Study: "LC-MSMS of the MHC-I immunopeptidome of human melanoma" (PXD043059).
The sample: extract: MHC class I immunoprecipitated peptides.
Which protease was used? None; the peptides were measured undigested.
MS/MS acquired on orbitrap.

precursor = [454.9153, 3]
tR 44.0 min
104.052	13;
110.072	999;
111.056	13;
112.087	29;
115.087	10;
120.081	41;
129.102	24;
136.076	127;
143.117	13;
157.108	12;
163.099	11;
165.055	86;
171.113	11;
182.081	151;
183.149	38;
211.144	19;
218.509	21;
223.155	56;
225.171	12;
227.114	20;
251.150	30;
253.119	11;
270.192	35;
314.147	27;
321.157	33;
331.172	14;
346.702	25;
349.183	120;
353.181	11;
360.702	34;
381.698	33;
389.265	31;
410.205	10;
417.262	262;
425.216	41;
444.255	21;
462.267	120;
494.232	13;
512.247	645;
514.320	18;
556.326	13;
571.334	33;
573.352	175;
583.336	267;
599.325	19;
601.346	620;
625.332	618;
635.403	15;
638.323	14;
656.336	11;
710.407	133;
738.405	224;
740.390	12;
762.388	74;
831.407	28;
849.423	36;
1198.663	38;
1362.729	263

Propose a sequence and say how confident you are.
1) RIFPSHISSRY | 0.99

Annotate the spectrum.
110.072 (imm H), 112.087 (imm R-NH3), 120.081 (imm F), 136.076 (imm Y), 182.081 (y1+), 223.155 (int HI-CO), 251.150 (int HI), 270.192 (b2+), 321.157 (y2-NH3+), 331.172 (int SSR), 360.702 (b6-H2O++), 381.698 (y6++), 389.265 (a3+), 417.262 (b3+), 425.216 (y3+), 444.255 (int ISSR), 494.232 (y4-H2O+), 512.247 (y4+), 573.352 (a5+), 583.336 (b5-H2O+), 601.346 (b5+), 625.332 (y5+), 710.407 (a6+), 738.405 (b6+), 762.388 (y6+), 831.407 (y7-H2O+), 849.423 (y7+), 1362.729 (prec+)

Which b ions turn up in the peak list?
b2, b3, b5 and b6.